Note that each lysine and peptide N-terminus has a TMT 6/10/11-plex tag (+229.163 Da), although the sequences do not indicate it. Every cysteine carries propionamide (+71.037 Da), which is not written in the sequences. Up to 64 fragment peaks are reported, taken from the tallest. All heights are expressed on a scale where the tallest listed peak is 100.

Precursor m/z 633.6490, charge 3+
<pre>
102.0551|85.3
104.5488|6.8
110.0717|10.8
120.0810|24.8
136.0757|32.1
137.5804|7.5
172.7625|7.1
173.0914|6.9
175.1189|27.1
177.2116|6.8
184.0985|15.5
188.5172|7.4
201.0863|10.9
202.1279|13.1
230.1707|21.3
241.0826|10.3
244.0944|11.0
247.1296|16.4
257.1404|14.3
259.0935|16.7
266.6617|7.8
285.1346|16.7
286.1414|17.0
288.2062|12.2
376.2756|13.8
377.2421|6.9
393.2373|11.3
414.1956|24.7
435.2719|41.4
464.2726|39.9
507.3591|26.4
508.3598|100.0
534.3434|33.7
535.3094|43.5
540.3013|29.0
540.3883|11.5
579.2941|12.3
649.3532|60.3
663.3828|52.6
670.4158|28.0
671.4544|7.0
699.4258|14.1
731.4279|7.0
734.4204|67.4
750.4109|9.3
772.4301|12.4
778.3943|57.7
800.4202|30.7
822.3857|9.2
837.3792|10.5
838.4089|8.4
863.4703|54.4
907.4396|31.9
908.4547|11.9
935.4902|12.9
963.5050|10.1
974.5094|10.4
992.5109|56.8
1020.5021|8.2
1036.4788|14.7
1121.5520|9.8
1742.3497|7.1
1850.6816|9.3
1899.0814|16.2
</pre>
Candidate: SFANEEEEAEVFLR
Confidence: 99%
Formula: C81[13C]4H128N19[15N]O29 | Intensity explained: 56% | Organism: Mus musculus | Neutral mass: 1897.925 Da
Interpreted peaks:
102.0551: immonium E
120.0810: immonium F
173.0914: int(EA-CO)
175.1189: y1
201.0863: int(EA)
230.1707: cleaved tag
241.0826: int(EE-H2O)
244.0944: int(NE)
259.0935: int(EE)
288.2062: y2
435.2719: y3
464.2726: b2
534.3434: y4
535.3094: b3
649.3532: b4
663.3828: y5
734.4204: y6
778.3943: b5
863.4703: y7
907.4396: b6
974.5094: y8-H2O
992.5109: y8
1036.4788: b7
1121.5520: y9

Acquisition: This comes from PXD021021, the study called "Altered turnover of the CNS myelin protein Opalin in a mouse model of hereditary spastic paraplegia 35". The sample was taken from Mus musculus. The sample: material: brain myelin; mixed conditions: wild type and FA2H knockout at 6, 13 and 17 months. The proteins had been digested by trypsin. Run on LTQ Orbitrap Velos. Fragment peaks have been charge-reduced to 1+ wherever their charge could be determined.